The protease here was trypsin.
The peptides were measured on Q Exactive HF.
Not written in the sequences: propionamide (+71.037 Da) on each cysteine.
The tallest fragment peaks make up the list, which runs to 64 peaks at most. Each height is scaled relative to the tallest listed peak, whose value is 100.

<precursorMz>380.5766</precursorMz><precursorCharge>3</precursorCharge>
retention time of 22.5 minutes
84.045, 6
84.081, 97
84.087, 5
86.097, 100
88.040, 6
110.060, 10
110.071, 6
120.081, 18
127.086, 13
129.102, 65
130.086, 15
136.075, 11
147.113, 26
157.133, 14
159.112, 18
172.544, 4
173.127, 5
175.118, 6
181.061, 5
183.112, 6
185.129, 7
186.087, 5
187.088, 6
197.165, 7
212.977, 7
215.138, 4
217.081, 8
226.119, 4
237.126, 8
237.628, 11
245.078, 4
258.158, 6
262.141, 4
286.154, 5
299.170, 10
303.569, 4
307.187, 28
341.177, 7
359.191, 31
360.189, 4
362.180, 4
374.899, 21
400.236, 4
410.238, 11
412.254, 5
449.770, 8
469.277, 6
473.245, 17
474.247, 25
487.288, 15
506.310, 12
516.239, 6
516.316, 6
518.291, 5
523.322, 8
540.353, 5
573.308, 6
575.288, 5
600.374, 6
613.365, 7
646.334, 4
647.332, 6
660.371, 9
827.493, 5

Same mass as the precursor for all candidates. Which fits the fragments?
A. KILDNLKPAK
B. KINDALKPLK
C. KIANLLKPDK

The answer is KIANLLKPDK, option C. Ion types: b and y; matched: 3 for A, 3 for B and 9 for C.

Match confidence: high
Identified fragments: y1 at 147.113, y2 at 262.141, y3 at 359.191, y4 at 487.288, y5 at 600.374, y7 at 827.493, y8++ at 449.770, y9++ at 506.310, b5 at 540.353, y1-H2O at 129.102, y1-NH3 at 130.086, y3-H2O at 341.177, y4-H2O at 469.277, b4-NH3 at 410.238, b5-NH3 at 523.322, precursor-NH3+++ at 374.899, int. IAN at 299.170, int. IANL at 412.254, imm K-NH3 at 84.081, imm L/I at 86.097, imm D at 88.040